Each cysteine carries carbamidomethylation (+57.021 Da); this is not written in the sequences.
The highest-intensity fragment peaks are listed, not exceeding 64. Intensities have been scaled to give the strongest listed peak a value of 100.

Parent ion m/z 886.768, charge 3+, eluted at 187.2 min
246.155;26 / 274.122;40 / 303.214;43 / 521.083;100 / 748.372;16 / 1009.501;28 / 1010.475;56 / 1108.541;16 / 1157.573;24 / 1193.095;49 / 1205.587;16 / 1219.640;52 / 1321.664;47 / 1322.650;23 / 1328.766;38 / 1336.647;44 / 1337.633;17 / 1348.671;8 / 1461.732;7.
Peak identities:
b2	274.122
y2	303.214
y8	1009.501
y20++	1157.573
y21++	1193.095
y10	1219.640
y11	1348.671
y12	1461.732
Proposed peptide: LCANSGCALHLIEPISFELDDKR
Probability correct: 0.90
Calculated mass: 2657.2942 Da; Cleavages seen: 7 of 22; Protein match: tRNA (cytidine(34)-2'-O)-methyltransferase (trmL, Q88CX8); Residues: 25-47

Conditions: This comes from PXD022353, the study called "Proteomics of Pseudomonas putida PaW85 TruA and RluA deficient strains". This one is from Pseudomonas putida KT2440. Sample details: strain: PaW85 (KT2440 isogenic); material: whole cells; genotype: rluA deletion; medium: M9 glucose + casamino acids; time: mid-log phase. The digesting enzyme was trypsin. The instrument in this experiment was LTQ Orbitrap XL.